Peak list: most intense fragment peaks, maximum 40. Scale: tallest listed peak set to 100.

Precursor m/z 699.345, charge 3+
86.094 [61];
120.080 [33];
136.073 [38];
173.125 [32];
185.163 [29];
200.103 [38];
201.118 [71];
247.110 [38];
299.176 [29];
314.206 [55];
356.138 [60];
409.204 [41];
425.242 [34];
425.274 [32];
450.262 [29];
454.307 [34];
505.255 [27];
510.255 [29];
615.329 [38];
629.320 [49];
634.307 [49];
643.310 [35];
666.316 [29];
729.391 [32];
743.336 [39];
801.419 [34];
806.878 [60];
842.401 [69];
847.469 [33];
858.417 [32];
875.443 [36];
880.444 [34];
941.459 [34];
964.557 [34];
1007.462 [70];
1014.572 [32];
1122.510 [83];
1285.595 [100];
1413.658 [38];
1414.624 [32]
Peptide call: SLLVAGAAQYDC[+57.0215]FFQHLR (confidence 0.90)
Modifications: carbamidomethylation on C12; Molecular formula: C95H142N26O26S; Calculated monoisotopic mass: 2095.0309 Da; Protein's organism: Homo sapiens
Identified fragments:
* 120.080 = imm F
* 299.176 = internal VAGA
* 314.206 = b3
* 425.274 = y3
* 643.310 = y9^2+
* 806.878 = y13^2+
* 842.401 = y14^2+
* 847.469 = y6
* 1285.595 = y9
* 1413.658 = y10

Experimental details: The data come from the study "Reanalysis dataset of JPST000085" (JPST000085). Organism: Homo sapiens. Conditions of this sample: strain: 585A1 induced pluripotent stem cell line; material: cells. For digestion, trypsin was used. Acquisition was done on TripleTOF 5600.